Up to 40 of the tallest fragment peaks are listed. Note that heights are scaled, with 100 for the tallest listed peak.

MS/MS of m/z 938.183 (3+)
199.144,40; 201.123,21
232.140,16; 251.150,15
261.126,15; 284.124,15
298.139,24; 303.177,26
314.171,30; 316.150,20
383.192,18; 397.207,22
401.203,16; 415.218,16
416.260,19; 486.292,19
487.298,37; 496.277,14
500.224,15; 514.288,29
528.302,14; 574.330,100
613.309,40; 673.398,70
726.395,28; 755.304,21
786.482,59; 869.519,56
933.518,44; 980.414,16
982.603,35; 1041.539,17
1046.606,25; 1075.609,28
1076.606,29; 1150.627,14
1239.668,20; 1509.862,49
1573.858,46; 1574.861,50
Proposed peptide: VVDSLITNFHLPESTLIM[+15.9949]LVSALAGR
ID confidence: secure, 99%
Modified residues: oxidation on M18
Molecular formula: C126H210N32O38S
Matched intensity: 79%
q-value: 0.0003
Protein: S-adenosylmethionine:tRNA ribosyltransferase-isomerase (queA, A3DE14)
Protein positions: 289-314
Species: Acetivibrio thermocellus
Observed mass: 2811.527 Da
Stretches of unproven order: I6-L11, P12-L16, G25-R26
Assignments:
* 232.140 = y2
* 303.177 = y3
* 416.260 = y4
* 487.298 = y5
* 574.330 = y6
* 673.398 = y7
* 786.482 = y8
* 933.518 = y9
* 1046.606 = y10
* 1573.858 = y15
* 199.144 = b2
* 314.171 = b3
* 401.203 = b4
* 514.288 = b5
* 1239.668 = b11
* 869.519 = y9-CH4SO
* 982.603 = y10-CH4SO
* 1509.862 = y15-CH4SO
* 383.192 = b4-H2O
* 496.277 = b5-H2O
* 486.292 = a5
* 201.123 = internal SL
* 251.150 = internal HL
* 261.126 = internal IM[+15.9949]
* 298.139 = internal DSL-H2O
* 316.150 = internal DSL
* 415.218 = internal VDSL
* 500.224 = internal TNFH
* 1574.861 = y15 13C

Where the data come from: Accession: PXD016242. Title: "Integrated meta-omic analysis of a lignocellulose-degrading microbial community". Protein digestion was performed with trypsin. Spectra from Q Exactive, fragmentation method HCD.